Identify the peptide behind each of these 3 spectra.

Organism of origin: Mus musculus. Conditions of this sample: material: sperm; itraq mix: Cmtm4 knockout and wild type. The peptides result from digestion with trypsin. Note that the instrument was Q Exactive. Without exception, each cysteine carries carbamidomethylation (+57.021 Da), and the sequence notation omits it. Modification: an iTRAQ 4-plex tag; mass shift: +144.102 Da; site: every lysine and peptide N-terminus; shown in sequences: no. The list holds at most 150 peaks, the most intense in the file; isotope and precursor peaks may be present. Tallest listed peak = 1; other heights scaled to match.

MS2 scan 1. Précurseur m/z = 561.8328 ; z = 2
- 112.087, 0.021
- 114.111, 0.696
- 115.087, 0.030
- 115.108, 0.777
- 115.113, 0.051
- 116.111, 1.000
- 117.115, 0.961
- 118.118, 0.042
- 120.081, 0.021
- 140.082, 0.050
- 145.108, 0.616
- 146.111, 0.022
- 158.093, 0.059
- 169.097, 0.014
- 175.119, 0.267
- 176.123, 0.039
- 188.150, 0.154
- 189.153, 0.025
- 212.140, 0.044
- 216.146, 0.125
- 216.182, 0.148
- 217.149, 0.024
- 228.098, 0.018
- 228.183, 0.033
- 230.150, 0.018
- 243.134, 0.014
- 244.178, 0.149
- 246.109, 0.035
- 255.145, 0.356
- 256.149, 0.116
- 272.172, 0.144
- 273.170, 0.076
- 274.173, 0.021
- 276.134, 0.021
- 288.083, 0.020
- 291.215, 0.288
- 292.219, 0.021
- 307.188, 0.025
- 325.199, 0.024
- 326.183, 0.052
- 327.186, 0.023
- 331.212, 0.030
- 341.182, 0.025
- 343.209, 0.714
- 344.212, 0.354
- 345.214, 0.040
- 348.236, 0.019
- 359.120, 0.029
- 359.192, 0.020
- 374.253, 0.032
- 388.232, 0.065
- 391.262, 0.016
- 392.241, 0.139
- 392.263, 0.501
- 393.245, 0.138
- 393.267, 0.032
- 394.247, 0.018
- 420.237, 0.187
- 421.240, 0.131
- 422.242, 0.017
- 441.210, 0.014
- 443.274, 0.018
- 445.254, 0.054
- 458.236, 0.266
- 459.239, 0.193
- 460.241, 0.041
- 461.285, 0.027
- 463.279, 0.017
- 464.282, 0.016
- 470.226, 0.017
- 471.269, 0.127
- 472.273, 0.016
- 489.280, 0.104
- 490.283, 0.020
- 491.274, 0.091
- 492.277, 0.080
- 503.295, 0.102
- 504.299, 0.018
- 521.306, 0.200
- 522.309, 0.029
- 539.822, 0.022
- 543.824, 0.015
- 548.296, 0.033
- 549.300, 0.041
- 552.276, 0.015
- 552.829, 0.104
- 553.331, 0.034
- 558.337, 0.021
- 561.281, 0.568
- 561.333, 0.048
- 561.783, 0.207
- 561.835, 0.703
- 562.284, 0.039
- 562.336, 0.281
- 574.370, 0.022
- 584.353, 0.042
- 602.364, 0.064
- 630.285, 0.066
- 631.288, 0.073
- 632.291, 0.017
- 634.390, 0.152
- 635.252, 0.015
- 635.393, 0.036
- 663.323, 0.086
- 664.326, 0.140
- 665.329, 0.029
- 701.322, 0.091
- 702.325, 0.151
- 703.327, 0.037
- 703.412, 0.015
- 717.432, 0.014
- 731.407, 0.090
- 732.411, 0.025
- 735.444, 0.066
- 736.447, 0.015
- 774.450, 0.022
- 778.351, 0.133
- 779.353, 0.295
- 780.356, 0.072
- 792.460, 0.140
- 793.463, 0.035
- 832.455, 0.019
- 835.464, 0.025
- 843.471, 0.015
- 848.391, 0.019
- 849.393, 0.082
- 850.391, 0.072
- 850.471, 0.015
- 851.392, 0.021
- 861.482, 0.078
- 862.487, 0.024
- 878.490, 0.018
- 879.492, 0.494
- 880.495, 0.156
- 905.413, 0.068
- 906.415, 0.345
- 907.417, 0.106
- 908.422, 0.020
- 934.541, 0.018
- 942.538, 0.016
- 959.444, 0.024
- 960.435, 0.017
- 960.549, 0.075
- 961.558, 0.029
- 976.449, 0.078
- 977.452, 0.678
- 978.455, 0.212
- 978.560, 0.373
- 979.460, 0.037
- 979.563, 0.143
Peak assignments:
m/z 291.215: y(1) +K
m/z 392.263: y(2) +T
m/z 521.306: y(3) +E
m/z 634.390: y(4) +L
m/z 735.444: y(5) +T
m/z 792.460: y(6) +G
m/z 879.492: y(7) +S
m/z 244.178: b(1) +V
m/z 331.212: b(2) +S
m/z 388.232: b(3) +G
m/z 489.280: b(4) +T
m/z 602.364: b(5) +L
m/z 731.407: b(6) +E
m/z 832.455: b(7) +T
m/z 374.253: y(2)-H2O
m/z 503.295: y(3)-H2O
m/z 717.432: y(5)-H2O
m/z 774.450: y(6)-H2O
m/z 861.482: y(7)-H2O
m/z 471.269: b(4)-H2O
m/z 584.353: b(5)-H2O
m/z 216.182: a(1)
m/z 461.285: a(4)
m/z 574.370: a(5)
m/z 703.412: a(6)
m/z 552.829: precursor-H2O^2
m/z 561.835: precursor^2
m/z 228.098: int SGT-H2O
m/z 246.109: int SGT
m/z 359.192: int SGTL
m/z 145.108: intact tag
m/z 114.111: reporter
m/z 115.108: reporter
m/z 115.113: reporter
m/z 116.111: reporter
m/z 117.115: reporter
m/z 118.118: reporter 13C
m/z 146.111: intact tag 13C
m/z 292.219: y(1) 13C
m/z 393.267: y(2) 13C
m/z 472.273: b(4)-H2O 13C
m/z 490.283: b(4) 13C
m/z 504.299: y(3)-H2O 13C
m/z 522.309: y(3) 13C
m/z 553.331: precursor-H2O^2 13C
m/z 562.336: precursor^2 13C
m/z 635.393: y(4) 13C
m/z 732.411: b(6) 13C
m/z 736.447: y(5) 13C
m/z 793.463: y(6) 13C
m/z 862.487: y(7)-H2O 13C
m/z 880.495: y(7) 13C
Peptide: VSGTLETK
Match probability: 0.99
Modified residues: only the fixed ones; Theoretical neutral mass: 1121.6536 Da; Precursor neutral mass: 1121.651 Da

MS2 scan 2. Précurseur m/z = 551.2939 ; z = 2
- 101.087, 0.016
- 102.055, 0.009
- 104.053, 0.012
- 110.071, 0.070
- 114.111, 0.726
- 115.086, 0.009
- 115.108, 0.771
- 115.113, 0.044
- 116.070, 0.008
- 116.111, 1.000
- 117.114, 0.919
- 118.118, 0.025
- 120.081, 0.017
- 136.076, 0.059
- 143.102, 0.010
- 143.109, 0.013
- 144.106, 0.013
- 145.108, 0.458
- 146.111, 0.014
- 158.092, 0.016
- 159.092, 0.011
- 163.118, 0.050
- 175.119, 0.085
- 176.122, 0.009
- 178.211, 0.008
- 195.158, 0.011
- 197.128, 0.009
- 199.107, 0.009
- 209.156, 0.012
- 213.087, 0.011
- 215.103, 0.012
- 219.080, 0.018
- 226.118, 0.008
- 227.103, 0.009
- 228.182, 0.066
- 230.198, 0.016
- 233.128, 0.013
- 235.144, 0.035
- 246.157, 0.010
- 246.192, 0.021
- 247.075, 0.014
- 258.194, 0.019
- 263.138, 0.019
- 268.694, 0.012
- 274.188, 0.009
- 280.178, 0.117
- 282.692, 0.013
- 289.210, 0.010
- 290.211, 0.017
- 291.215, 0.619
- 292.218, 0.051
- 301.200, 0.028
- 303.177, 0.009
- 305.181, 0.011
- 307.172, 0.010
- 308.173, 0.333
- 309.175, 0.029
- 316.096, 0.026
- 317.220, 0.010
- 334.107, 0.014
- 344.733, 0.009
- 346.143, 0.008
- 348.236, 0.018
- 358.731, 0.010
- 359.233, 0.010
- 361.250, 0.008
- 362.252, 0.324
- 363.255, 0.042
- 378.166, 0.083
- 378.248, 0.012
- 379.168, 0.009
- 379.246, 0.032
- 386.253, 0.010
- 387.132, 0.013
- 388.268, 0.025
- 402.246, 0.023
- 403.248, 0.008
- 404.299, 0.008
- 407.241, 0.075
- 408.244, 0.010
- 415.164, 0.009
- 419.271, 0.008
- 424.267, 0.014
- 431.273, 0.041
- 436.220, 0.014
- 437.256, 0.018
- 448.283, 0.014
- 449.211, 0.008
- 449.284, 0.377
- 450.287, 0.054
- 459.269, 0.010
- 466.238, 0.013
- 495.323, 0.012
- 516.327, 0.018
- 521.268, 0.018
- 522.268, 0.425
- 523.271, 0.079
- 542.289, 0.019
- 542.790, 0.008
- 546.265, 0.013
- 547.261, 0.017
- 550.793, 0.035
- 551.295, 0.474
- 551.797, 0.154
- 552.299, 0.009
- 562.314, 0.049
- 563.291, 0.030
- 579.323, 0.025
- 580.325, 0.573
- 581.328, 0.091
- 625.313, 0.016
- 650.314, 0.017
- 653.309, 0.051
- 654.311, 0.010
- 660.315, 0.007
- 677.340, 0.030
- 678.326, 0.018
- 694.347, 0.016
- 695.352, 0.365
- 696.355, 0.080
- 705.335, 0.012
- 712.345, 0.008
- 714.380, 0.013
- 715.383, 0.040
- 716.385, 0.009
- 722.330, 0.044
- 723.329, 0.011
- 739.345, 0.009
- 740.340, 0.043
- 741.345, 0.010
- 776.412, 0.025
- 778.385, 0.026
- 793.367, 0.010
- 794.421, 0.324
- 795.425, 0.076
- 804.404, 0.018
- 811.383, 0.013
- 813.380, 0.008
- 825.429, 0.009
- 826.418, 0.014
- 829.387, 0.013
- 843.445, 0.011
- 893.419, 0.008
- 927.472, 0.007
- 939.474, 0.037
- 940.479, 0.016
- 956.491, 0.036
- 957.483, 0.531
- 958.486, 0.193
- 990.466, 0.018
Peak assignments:
m/z 291.215: y(1) +K
m/z 362.252: y(2) +A
m/z 449.284: y(3) +S
m/z 580.325: y(4) +M
m/z 695.352: y(5) +D
m/z 794.421: y(6) +V
m/z 308.173: b(1) +Y
m/z 407.241: b(2) +V
m/z 522.268: b(3) +D
m/z 653.309: b(4) +M
m/z 740.340: b(5) +S
m/z 811.383: b(6) +A
m/z 274.188: y(1)-NH3
m/z 431.273: y(3)-H2O
m/z 562.314: y(4)-H2O
m/z 677.340: y(5)-H2O
m/z 678.326: y(5)-NH3
m/z 776.412: y(6)-H2O
m/z 722.330: b(5)-H2O
m/z 793.367: b(6)-H2O
m/z 280.178: a(1)
m/z 379.246: a(2)
m/z 625.313: a(4)
m/z 712.345: a(5)
m/z 542.289: precursor-H2O^2
m/z 551.295: precursor^2
m/z 215.103: int VD
m/z 219.080: int MS
m/z 247.075: int DM
m/z 316.096: int DMS-H2O
m/z 334.107: int DMS
m/z 346.143: int VDM
m/z 104.053: immonium M
m/z 136.076: immonium Y
m/z 145.108: intact tag
m/z 114.111: reporter
m/z 115.108: reporter
m/z 115.113: reporter
m/z 116.111: reporter
m/z 117.114: reporter
m/z 118.118: reporter 13C
m/z 146.111: intact tag 13C
m/z 292.218: y(1) 13C
m/z 309.175: b(1) 13C
m/z 363.255: y(2) 13C
m/z 408.244: b(2) 13C
m/z 450.287: y(3) 13C
m/z 523.271: b(3) 13C
m/z 542.790: precursor-H2O^2 13C
m/z 551.797: precursor^2 13C
m/z 552.299: precursor^2 13C2
m/z 581.328: y(4) 13C
m/z 654.311: b(4) 13C
m/z 696.355: y(5) 13C
m/z 723.329: b(5)-H2O 13C
m/z 741.345: b(5) 13C
m/z 795.425: y(6) 13C
Peptide: YVDMSAK
Match probability: 0.99
Modified residues: only the fixed ones; Theoretical neutral mass: 1100.5780 Da; Precursor neutral mass: 1100.573 Da

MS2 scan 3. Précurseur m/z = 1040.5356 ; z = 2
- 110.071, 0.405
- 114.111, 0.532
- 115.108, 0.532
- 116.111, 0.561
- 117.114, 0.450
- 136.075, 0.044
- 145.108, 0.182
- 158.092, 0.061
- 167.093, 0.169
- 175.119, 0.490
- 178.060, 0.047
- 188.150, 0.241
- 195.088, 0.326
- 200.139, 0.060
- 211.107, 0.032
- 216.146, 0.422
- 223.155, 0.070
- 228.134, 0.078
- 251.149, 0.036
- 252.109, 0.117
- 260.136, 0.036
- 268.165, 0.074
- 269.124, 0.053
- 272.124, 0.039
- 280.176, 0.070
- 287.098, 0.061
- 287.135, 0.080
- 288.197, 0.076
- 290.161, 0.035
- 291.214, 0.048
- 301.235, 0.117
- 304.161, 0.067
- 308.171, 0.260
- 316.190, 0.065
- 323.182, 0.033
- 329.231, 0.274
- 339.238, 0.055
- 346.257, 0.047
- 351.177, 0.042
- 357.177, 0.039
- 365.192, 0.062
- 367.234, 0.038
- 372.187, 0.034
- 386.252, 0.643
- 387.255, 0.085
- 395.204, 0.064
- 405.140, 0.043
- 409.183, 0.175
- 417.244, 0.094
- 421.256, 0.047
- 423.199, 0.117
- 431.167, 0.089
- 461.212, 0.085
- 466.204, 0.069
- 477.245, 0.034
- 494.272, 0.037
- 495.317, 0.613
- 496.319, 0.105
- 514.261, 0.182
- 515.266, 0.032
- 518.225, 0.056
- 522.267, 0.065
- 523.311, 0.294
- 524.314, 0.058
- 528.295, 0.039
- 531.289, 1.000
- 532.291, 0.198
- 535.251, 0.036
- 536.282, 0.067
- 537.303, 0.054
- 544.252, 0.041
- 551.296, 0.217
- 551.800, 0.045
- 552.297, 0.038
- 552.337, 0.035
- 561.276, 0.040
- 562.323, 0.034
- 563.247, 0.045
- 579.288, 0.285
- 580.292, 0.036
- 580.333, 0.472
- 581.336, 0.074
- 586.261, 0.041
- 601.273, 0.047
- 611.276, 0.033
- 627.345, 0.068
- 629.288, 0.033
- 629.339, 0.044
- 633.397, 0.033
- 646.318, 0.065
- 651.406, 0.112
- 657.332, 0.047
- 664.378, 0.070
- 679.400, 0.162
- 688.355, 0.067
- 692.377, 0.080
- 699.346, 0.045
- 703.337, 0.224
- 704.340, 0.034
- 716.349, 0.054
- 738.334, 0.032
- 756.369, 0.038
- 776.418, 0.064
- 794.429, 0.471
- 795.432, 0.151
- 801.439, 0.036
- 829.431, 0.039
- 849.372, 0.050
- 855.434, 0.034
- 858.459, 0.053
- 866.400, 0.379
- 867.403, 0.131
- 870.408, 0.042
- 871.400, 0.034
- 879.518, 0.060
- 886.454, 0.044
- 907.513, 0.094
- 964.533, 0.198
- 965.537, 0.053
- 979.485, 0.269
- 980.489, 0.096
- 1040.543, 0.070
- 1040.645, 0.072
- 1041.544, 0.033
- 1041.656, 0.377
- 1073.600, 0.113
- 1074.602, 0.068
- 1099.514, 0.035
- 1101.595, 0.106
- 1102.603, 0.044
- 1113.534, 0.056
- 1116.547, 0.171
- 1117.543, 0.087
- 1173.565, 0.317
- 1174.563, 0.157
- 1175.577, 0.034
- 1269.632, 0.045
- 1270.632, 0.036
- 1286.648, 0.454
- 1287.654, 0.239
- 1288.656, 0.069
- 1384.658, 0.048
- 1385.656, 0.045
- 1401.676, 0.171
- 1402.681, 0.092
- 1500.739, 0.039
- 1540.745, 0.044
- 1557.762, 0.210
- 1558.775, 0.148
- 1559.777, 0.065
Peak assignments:
m/z 175.119: y(1) +R
m/z 304.161: y(2) +E
m/z 417.244: y(3) +L
m/z 531.289: y(4) +N
m/z 646.318: y(5) +D
m/z 703.337: y(6) +G
m/z 866.400: y(7) +Y
m/z 979.485: y(8) +I
m/z 1116.547: y(9) +H
m/z 1173.565: y(10) +G
m/z 1286.648: y(11) +L
m/z 1401.676: y(12) +D
m/z 1500.739: y(13) +V
m/z 1557.762: y(14) +G
m/z 216.146: b(1) +A
m/z 329.231: b(2) +L
m/z 386.252: b(3) +G
m/z 523.311: b(4) +H
m/z 580.333: b(5) +G
m/z 679.400: b(6) +V
m/z 794.429: b(7) +D
m/z 907.513: b(8) +L
m/z 964.533: b(9) +G
m/z 1101.595: b(10) +H
m/z 551.296: b(10)^2
m/z 158.092: y(1)-NH3
m/z 287.135: y(2)-NH3
m/z 514.261: y(4)-NH3
m/z 629.288: y(5)-NH3
m/z 849.372: y(7)-NH3
m/z 1099.514: y(9)-NH3
m/z 1269.632: y(11)-NH3
m/z 1384.658: y(12)-NH3
m/z 1540.745: y(14)-NH3
m/z 562.323: b(5)-H2O
m/z 776.418: b(7)-H2O
m/z 188.150: a(1)
m/z 301.235: a(2)
m/z 495.317: a(4)
m/z 552.337: a(5)
m/z 651.406: a(6)
m/z 879.518: a(8)
m/z 1073.600: a(10)
m/z 1040.543: precursor^2
m/z 167.093: int GH-CO
m/z 195.088: int GH
m/z 200.139: int NL-CO
m/z 223.155: int HI-CO
m/z 228.134: int NL
m/z 251.149: int HI
m/z 252.109: int GHG
m/z 272.124: int GVD
m/z 287.098: int GDN
m/z 308.171: int LGH
m/z 351.177: int GHGV
m/z 357.177: int NLE
m/z 365.192: int LGHG
m/z 409.183: int HGVD
m/z 421.256: int LGHI
m/z 423.199: int DLGH
m/z 110.071: immonium H
m/z 136.075: immonium Y
m/z 145.108: intact tag
m/z 114.111: reporter
m/z 115.108: reporter
m/z 116.111: reporter
m/z 117.114: reporter
m/z 387.255: b(3) 13C
m/z 496.319: a(4) 13C
m/z 515.266: y(4)-NH3 13C
m/z 524.314: b(4) 13C
m/z 532.291: y(4) 13C
m/z 551.800: b(10)^2 13C
m/z 552.297: b(10)^2 13C2
m/z 581.336: b(5) 13C
m/z 704.340: y(6) 13C
m/z 795.432: b(7) 13C
m/z 867.403: y(7) 13C
m/z 965.537: b(9) 13C
m/z 980.489: y(8) 13C
m/z 1074.602: a(10) 13C
m/z 1102.603: b(10) 13C
m/z 1117.543: y(9) 13C
m/z 1174.563: y(10) 13C
m/z 1270.632: y(11)-NH3 13C
m/z 1287.654: y(11) 13C
m/z 1288.656: y(11) 13C2
m/z 1385.656: y(12)-NH3 13C
m/z 1402.681: y(12) 13C
m/z 1558.775: y(14) 13C
m/z 1559.777: y(14) 13C2
Peptide: ALGHGVDLGHIYGDNLER
Match probability: 0.99
Modified residues: only the fixed ones; Theoretical neutral mass: 2079.0619 Da; Precursor neutral mass: 2079.057 Da